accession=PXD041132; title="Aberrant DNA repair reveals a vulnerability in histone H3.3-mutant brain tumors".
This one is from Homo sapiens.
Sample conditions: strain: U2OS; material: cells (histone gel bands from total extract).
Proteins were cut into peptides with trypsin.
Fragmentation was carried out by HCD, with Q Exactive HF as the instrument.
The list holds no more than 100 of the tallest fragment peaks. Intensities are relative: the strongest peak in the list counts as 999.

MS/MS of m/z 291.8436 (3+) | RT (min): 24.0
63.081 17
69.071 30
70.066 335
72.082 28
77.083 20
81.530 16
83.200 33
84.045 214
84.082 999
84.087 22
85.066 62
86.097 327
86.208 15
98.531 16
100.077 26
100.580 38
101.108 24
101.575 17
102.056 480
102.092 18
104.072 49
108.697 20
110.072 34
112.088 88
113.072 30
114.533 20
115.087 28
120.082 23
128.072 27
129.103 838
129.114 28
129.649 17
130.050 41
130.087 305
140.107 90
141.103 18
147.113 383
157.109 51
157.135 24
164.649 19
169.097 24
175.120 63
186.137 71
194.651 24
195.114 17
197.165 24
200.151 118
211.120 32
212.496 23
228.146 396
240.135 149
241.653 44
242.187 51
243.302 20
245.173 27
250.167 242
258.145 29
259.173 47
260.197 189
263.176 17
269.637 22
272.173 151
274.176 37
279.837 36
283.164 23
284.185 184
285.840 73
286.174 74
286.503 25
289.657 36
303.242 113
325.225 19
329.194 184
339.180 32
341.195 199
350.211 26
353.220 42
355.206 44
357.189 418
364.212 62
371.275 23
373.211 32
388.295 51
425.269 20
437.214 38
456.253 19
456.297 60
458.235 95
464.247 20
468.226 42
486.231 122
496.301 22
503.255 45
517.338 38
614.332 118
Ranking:
- RAEEKIK: near certain
Mods: none
Formula: C37H68N12O12
Calculated mass: 872.5080 Da
Error: +1.1 ppm
Share of listed intensity explained: 69%
Cleavages seen: 5 of 6
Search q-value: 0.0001
Observed mass: 872.509 Da
Order not fixed by the main ion series: R1-A2
What each peak is: 84.082 imm. K-NH3; 129.103 y1-H2O; 102.056 imm. E; 357.189 b3; 228.146 b2; 147.113 y1; 86.097 imm. L/I; 130.087 y1-NH3; 250.167 y4-H2O 2+; 84.045 imm. E-H2O; 260.197 y2; 329.194 a3; 486.231 b4; 200.151 a2; 614.332 b5; 458.235 a4; 112.088 imm. R-NH3; 286.174 prec-NH3 3+; 285.840 prec-H2O 3+; 186.137 y3-NH3 2+; 364.212 b6 2+; 388.295 y3; 242.187 y2-H2O; 259.173 y4 2+; 355.206 b6-H2O 2+; 468.226 b4-H2O; 517.338 y4; 211.120 b2-NH3; 339.180 b3-H2O; 129.114 a1; 350.211 y6-H2O 2+; 101.108 imm. K; 194.651 y3 2+; 371.275 y3-NH3